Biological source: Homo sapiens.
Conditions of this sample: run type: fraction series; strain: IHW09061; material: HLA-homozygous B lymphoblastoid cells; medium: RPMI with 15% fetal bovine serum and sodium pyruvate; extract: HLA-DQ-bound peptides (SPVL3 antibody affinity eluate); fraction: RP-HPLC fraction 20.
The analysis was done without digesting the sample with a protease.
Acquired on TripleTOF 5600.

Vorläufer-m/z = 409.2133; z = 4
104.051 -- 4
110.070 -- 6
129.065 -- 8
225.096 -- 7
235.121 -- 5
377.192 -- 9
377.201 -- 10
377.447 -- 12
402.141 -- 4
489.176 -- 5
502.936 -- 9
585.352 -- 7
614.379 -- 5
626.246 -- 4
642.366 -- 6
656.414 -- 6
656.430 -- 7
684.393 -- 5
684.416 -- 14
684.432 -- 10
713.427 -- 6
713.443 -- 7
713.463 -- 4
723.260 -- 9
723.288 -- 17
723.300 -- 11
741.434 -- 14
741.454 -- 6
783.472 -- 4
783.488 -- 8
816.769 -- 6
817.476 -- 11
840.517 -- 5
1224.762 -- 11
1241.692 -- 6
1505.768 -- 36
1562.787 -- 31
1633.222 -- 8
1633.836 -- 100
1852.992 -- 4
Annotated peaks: 402.141 y3, 489.176 y4, 626.246 y5, 723.288 y6, 1505.768 y13, 377.201 y13(4+), 1562.787 y14, 129.065 b2, 713.427 b7, 1633.836 parent, 585.352 int. PIRAF, 684.416 int. PIRAFV, 104.051 imm M, 110.070 imm H, 377.447 y13(4+)+i
Ranked matches:
- AGPIRAFVVPHSHMD (confidence 0.99)
Error: +2.8 ppm
Bonds covered: 7 of 14
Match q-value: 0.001
Precursor neutral mass: 1632.824 Da
Order not fixed by the main ion series: P3-F7, H13-D15